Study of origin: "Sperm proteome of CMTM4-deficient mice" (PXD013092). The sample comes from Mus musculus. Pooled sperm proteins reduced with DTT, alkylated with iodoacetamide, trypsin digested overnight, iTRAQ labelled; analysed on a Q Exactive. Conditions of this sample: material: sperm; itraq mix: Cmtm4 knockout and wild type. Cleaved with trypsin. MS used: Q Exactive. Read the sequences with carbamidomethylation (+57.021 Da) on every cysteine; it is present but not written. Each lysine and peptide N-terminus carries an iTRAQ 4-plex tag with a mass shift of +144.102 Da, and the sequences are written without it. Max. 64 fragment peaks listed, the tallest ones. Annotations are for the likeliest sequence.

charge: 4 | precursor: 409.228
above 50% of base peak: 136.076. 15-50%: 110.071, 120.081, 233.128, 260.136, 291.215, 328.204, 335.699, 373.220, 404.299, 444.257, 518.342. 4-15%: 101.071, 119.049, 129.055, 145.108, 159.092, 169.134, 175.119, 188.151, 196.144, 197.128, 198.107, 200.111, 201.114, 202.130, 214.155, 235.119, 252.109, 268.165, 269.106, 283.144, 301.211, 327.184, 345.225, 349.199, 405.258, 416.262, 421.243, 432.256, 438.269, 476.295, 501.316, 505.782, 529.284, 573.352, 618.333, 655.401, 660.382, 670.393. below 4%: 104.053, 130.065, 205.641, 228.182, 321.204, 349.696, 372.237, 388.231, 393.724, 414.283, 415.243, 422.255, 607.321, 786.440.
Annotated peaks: [(101.071, "immonium Q"), (104.053, "immonium M"), (110.071, "immonium H"), (136.076, "immonium Y"), (145.108, "intact tag"), (252.109, "internal HN"), (260.136, "b1"), (269.106, "internal MH"), (291.215, "y1"), (328.204, "y4^2"), (345.225, "a2"), (373.220, "b2"), (393.724, "y5^2"), (404.299, "y2"), (416.262, "a3"), (444.257, "b3"), (501.316, "y3-NH3"), (505.782, "y7-NH3^2"), (518.342, "y3"), (607.321, "b4"), (655.401, "y4"), (786.440, "y5")]
Top candidate: DIAYQLMHNIK [confident]
Formula: C68[13C]6H120N18[15N]2O19S
Share of listed intensity explained: 58%
Bonds covered: 9 of 10
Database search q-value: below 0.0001
Observed mass: 1632.883 Da
Residues the ladder does not order: Q5-L6